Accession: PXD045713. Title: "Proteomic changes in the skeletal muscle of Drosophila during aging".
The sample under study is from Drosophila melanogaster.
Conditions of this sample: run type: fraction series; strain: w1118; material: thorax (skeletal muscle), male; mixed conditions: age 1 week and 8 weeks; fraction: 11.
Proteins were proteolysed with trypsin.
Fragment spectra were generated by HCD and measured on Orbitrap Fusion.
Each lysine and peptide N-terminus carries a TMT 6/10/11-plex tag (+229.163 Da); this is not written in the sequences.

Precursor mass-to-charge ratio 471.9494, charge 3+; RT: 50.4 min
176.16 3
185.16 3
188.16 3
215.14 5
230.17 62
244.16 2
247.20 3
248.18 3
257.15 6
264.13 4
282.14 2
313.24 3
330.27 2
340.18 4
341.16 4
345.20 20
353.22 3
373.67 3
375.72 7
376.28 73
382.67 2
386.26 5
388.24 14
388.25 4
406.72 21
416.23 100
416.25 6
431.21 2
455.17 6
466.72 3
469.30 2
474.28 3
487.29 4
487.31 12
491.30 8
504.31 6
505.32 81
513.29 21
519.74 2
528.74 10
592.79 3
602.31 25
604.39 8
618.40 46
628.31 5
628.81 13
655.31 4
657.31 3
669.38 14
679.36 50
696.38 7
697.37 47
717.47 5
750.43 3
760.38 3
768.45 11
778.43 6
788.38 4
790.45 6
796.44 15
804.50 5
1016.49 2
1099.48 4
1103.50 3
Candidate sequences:
- DAPPSVLEK | 0.99
Modifications: only the fixed ones
Calculated mass: 1412.8281 Da
Observed mass: 1412.826 Da
Peak annotations: 376.28 is y1, 505.32 is y2, 618.40 is y3, 717.47 is y4, 804.50 is y5, 345.20 is b1, 416.23 is b2, 513.29 is b3, 697.37 is b5, 796.44 is b6, 487.31 is y2-H2O, 244.16 is y2-H2O(2+), 679.36 is b5-H2O, 778.43 is b6-H2O, 388.24 is a2, 669.38 is a5, 768.45 is a6, 264.13 is int(PPS-H2O), 282.14 is int(PPS), 230.17 is whole tag